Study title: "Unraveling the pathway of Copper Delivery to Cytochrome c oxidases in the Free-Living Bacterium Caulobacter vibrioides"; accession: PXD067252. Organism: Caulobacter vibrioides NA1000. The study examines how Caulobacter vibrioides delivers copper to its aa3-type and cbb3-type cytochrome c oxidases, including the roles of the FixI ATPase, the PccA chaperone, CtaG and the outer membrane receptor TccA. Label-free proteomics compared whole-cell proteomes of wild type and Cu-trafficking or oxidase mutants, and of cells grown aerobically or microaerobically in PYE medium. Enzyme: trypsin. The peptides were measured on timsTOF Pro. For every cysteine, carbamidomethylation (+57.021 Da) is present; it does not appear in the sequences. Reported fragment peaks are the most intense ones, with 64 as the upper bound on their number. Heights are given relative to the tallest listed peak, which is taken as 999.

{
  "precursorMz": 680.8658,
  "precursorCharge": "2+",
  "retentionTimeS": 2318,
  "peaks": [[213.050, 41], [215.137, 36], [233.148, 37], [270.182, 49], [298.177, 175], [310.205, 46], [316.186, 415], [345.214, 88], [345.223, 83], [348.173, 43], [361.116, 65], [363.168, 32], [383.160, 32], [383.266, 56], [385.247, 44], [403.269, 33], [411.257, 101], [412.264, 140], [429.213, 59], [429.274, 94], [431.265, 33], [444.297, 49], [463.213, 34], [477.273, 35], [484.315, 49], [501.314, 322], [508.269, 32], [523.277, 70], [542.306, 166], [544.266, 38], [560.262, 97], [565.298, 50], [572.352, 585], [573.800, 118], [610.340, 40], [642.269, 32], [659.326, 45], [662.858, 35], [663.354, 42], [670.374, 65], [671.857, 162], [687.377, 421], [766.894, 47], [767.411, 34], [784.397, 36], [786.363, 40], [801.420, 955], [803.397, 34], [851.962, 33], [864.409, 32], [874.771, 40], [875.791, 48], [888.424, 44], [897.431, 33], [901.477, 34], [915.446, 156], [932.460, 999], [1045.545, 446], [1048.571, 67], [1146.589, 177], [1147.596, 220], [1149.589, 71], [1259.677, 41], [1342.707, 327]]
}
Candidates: {"TLTLMNDAGVLGR": "99%"}
Mods: none | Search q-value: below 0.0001 | Source protein: Bifunctional uridylyltransferase/uridylyl-removing enzyme (glnD, B8GWX0) | Protein's organism: Caulobacter vibrioides | Neutral mass: 1359.717 Da | Order not fixed by the main ion series: L11-R13
Interpreted peaks:
  345.223 y(3)
  444.297 y(4)
  501.314 y(5)
  572.352 y(6)
  687.377 y(7)
  801.420 y(8)
  932.460 y(9)
  1045.545 y(10)
  523.277 y(10)²⁺
  1146.589 y(11)
  573.800 y(11)²⁺
  1259.677 y(12)
  215.137 b(2)
  316.186 b(3)
  429.274 b(4)
  784.397 y(8)-NH3
  298.177 b(3)-H2O
  411.257 b(4)-H2O
  542.306 b(5)-H2O
  671.857 precursor-H2O²⁺
  270.182 int GVL
  361.116 int MND
  1147.596 y(11) isotope